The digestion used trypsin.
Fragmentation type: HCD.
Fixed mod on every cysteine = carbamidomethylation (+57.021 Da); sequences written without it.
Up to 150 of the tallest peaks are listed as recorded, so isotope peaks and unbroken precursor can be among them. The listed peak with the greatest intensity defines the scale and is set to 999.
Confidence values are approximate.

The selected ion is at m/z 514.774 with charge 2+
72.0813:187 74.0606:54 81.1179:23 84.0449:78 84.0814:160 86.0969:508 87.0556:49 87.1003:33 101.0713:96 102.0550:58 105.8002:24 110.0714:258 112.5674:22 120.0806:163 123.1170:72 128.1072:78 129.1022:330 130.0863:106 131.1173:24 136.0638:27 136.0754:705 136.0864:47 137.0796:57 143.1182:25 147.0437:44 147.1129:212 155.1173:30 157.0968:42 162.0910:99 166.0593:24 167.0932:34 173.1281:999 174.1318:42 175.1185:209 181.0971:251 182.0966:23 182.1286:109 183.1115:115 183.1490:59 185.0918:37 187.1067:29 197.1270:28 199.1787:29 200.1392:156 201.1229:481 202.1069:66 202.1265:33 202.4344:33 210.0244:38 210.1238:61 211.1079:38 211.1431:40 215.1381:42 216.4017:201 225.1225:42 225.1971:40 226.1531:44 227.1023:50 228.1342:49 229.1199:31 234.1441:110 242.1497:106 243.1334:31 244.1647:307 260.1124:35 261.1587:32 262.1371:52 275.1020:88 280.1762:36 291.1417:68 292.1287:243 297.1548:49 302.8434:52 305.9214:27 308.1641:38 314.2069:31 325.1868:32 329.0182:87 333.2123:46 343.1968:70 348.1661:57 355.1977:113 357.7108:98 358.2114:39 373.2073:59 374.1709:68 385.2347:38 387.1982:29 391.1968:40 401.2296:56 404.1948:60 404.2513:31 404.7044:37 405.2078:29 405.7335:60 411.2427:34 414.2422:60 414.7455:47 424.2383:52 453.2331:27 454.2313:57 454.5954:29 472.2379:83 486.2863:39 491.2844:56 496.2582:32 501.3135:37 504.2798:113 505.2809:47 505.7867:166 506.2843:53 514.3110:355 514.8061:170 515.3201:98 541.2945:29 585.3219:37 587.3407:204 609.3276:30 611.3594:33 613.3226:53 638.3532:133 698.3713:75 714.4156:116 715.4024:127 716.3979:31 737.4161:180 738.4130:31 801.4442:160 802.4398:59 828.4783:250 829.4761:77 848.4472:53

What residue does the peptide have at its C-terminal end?
Lysine [K].

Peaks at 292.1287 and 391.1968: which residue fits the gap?
With a residue mass of 99.0684, valine (V) matches the gap of 99.0681.

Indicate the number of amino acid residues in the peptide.
9 residues in total.

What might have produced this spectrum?
* YQVFSAVSK, probability 0.99

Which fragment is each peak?
147.1129	y1
234.1441	y2
333.2123	y3
404.2513	y4
491.2844	y5
638.3532	y6
737.4161	y7
292.1287	b2
391.1968	b3
129.1022	y1-H2O
130.0863	y1-NH3
848.4472	y8-NH3
424.2383	y8-H2O^2
275.1020	b2-NH3
374.1709	b3-NH3
72.0813	imm V
84.0449	imm Q-NH3
84.0814	imm K-NH3
101.0713	imm Q
120.0806	imm F
136.0754	imm Y
137.0796	imm Y M+1
738.4130	y7 M+1
Probable second peptide in the scan: TVIQTLEPK (2+, m/z 514.80): b2 201.1229, y2 244.1647, b3 314.2069, y3 373.2073, y5 587.3407, y6 715.4024, y7 828.4783